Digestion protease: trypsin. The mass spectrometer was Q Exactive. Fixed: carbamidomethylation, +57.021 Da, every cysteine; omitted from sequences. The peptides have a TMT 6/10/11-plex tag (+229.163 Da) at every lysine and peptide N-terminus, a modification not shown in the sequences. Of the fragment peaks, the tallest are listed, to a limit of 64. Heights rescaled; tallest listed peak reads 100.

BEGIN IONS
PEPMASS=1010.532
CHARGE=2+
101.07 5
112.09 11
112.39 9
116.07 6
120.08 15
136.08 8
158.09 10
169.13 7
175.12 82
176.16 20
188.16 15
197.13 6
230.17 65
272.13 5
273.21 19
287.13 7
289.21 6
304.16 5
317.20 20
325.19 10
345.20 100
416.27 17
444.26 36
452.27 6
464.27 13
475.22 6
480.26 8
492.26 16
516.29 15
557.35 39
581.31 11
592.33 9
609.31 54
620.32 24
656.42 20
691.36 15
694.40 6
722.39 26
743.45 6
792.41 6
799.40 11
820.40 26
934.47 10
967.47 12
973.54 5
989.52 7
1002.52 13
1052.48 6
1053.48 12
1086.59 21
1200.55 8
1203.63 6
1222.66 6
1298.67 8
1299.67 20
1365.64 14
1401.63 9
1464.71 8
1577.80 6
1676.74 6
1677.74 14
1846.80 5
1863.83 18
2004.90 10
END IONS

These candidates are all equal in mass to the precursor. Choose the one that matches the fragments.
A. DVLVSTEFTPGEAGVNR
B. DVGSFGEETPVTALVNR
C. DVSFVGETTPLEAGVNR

Choose A, DVLVSTEFTPGEAGVNR. How many b and y ions does each candidate match? 9 for A, 4 for B and 4 for C.

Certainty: confident
Annotated peaks: immonium R-NH3 (112.09), immonium F (120.08), y1-NH3 (158.09), y1 (175.12), tag ion (230.17), y2-NH3 (272.13), a1 (317.20), b1 (345.20), a2 (416.27), b2 (444.26), y5 (516.29), b3 (557.35), b4 (656.42), b5 (743.45), y8 (799.40), b7 (973.54)